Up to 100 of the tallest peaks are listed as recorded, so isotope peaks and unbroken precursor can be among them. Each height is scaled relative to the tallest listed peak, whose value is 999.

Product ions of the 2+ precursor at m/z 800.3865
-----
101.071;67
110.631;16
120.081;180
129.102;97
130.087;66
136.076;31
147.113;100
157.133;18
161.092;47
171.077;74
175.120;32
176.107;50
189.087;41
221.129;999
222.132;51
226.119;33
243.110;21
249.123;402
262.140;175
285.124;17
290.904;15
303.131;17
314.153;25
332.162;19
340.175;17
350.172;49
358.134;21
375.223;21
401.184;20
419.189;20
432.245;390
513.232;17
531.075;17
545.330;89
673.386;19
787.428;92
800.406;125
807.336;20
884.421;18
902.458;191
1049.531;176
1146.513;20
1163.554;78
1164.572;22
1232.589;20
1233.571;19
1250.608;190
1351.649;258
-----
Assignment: TFTSNFDNQIGLDK
Probability correct: 99%
Mods: none; Elemental formula: C70H106N18O25; Precursor error: +0.5 ppm; Explained intensity: 87%; Protein match: Uncharacterized metallophosphoesterase-like protein YydB (yydB, Q45600); Residues: 353-366; Observed mass: 1598.758 Da
What each peak is: imm(Q) = 101.07; imm(F) = 120.08; y1-H2O+ = 129.10; y1-NH3+ = 130.09; y1+ = 147.11; internal TS-CO = 161.09; internal TS-H2O = 171.08; internal TS = 189.09; a2+ = 221.13; a2+ M+1 = 222.13; internal NQ = 243.11; b2+ = 249.12; y2+ = 262.14; internal TSN = 303.13; b3-H2O+ = 332.16; b3+ = 350.17; internal DNQ = 358.13; y3+ = 375.22; b4-H2O+ = 419.19; y4+ = 432.25; y5+ = 545.33; y6+ = 673.39; y7+ = 787.43; y8+ = 902.46; y9+ = 1049.53; y11-H2O+ = 1232.59; y11-NH3+ = 1233.57; y11+ = 1250.61; y12+ = 1351.65

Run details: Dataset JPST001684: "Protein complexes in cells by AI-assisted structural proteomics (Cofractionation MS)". Sample origin: Bacillus subtilis subsp. subtilis str. 168. Conditions of this sample: strain: 168. Digestion of the proteins employed trypsin. Tandem mass spectra were obtained on Q Exactive.